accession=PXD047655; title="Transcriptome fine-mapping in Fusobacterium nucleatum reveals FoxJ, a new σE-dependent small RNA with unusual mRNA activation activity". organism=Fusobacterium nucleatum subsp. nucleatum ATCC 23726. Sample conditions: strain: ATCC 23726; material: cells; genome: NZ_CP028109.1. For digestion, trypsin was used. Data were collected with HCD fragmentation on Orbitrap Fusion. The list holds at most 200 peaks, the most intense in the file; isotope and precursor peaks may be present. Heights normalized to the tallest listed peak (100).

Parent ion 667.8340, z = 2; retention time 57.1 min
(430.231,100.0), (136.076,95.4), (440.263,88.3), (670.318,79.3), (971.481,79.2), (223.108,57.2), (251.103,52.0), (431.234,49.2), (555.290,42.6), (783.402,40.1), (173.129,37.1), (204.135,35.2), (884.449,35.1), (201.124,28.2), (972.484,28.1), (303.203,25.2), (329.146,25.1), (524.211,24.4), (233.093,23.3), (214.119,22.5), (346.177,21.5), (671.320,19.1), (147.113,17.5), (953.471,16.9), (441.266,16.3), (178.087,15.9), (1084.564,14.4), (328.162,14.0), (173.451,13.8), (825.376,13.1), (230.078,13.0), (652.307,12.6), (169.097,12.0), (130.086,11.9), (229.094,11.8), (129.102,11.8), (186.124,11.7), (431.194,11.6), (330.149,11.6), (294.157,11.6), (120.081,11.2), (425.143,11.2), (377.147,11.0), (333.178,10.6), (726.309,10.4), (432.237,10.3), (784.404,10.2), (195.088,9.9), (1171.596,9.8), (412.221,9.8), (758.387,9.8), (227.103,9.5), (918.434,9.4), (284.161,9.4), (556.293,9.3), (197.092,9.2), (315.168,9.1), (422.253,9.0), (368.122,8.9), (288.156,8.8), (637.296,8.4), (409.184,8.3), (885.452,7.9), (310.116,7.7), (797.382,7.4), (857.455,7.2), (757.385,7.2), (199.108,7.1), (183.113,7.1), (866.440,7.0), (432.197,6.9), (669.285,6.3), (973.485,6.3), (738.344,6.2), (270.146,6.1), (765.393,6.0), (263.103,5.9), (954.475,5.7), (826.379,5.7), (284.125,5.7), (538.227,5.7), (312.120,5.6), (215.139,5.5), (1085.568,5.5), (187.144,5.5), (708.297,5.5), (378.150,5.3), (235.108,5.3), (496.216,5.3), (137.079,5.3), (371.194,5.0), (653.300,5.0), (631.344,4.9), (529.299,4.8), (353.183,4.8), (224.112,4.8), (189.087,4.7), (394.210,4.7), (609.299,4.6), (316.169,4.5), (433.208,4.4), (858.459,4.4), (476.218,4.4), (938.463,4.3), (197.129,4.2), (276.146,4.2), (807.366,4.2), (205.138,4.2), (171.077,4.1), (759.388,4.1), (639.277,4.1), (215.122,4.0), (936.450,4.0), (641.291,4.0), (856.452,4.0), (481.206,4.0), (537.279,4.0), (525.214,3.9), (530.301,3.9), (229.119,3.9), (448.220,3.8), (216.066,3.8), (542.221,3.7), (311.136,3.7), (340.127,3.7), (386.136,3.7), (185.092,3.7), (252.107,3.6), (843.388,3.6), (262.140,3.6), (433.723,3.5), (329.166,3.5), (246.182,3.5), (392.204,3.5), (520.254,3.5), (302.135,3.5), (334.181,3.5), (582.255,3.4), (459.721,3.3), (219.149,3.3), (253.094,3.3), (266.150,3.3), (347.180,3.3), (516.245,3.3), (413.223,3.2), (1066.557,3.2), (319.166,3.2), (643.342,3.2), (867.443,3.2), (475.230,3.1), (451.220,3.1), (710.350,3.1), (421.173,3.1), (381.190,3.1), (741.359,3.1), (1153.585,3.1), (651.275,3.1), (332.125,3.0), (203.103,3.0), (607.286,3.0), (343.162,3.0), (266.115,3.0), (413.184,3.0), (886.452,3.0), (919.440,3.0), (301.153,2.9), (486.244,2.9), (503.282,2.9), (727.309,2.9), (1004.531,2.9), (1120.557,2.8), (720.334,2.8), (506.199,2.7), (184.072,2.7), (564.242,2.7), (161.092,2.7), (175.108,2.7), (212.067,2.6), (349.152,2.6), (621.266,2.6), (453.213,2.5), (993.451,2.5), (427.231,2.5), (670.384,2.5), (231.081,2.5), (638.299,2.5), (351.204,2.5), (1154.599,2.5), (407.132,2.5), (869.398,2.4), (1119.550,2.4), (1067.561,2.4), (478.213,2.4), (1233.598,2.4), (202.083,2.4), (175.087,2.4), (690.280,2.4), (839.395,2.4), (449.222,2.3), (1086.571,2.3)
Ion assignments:
147.113	y1
246.182	y2
303.203	y3
440.263	y4
555.290	y5
670.318	y6
783.402	y7
392.204	y7(2+)
884.449	y8
971.481	y9
486.244	y9(2+)
1084.564	y10
1171.596	y11
251.103	b2
451.220	b4
129.102	y1-H2O
130.086	y1-NH3
422.253	y4-H2O
537.279	y5-H2O
652.307	y6-H2O
765.393	y7-H2O
866.440	y8-H2O
433.723	y8-H2O(2+)
953.471	y9-H2O
1066.557	y10-H2O
1153.585	y11-H2O
233.093	b2-H2O
346.177	b3-H2O
433.208	b4-H2O
223.108	a2
161.092	internal ST-CO
171.077	internal ST-H2O
173.129	internal SI-CO
183.113	internal SI-H2O
187.144	internal TL-CO
189.087	internal ST
195.088	internal HG
197.129	internal TL-H2O
201.124	internal SI
215.139	internal TL
229.119	internal LN[+0.9840]
253.094	internal DH
270.146	internal SIS-H2O
288.156	internal SIS
294.157	internal HGV
310.116	internal DHG
368.122	internal N[+0.9840]DH
409.184	internal DHGV
425.143	internal N[+0.9840]DHG
481.206	internal LN[+0.9840]DH
136.076	Y immonium
137.079	Y immonium M+1
224.112	a2 M+1
252.107	b2 M+1
347.180	b3-H2O M+1
441.266	y4 M+1
556.293	y5 M+1
671.320	y6 M+1
784.404	y7 M+1
867.443	y8-H2O M+1
885.452	y8 M+1
886.452	y8 M+2
954.475	y9-H2O M+1
972.484	y9 M+1
973.485	y9 M+2
1067.561	y10-H2O M+1
1085.568	y10 M+1
1086.571	y10 M+2
Candidates:
* YSISTLN[+0.9840]DHGVK (high)
Formula: C58H91N15O21; Monoisotopic mass: 1333.6514 Da; Backbone bonds with an ion: 11 of 11; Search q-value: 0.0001; From protein: D-galactose/methyl-galactoside binding periplasmic protein MglB (mglB, D5RD12); Position in protein: 196-207; Species: Fusobacterium nucleatum